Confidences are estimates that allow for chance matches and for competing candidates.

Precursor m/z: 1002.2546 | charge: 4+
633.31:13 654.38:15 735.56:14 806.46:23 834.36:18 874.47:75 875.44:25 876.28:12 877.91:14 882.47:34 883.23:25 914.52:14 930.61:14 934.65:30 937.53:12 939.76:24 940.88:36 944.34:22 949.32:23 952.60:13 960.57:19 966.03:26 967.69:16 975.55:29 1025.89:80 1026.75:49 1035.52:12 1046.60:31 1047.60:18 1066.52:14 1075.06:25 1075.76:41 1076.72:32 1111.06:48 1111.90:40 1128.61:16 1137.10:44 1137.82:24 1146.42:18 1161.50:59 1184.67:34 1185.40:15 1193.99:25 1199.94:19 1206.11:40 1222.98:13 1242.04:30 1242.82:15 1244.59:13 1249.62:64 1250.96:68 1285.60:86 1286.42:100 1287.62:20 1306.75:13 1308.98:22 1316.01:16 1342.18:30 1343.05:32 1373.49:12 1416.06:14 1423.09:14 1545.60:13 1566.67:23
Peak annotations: 874.47 is y8, 1046.60 is y10, 1161.50 is y11, 1137.82 is b21(2+), 1250.96 is b23(2+), 1244.59 is y12-18, 1306.75 is b12-18, 1128.61 is y21(2+) or b21-18(2+), 875.44 is y8 13C, 1047.60 is y10 13C
Interpretation: GIEILNQVQESLPELSN[Deamidated]HASILIMLTDGDPTEGVTDR
Estimated probability: 45%
Runners-up: GIEILN[Deamidated]QVQESLPELSNHASILIMLTDGDPTEGVTDR, probability 5%; GIEILNQVQ[Deamidated]ESLPELSNHASILIMLTDGDPTEGVTDR, probability 5%
These differ only in where the modification sits.

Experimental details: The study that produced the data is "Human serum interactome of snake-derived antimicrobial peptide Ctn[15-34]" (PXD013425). In terms of species, the sample is from Homo sapiens. Digestion was done with trypsin. Precursors were fragmented using CID; instrument: LTQ Orbitrap Velos. MS2 resolution: low (0.5 m/z tolerance).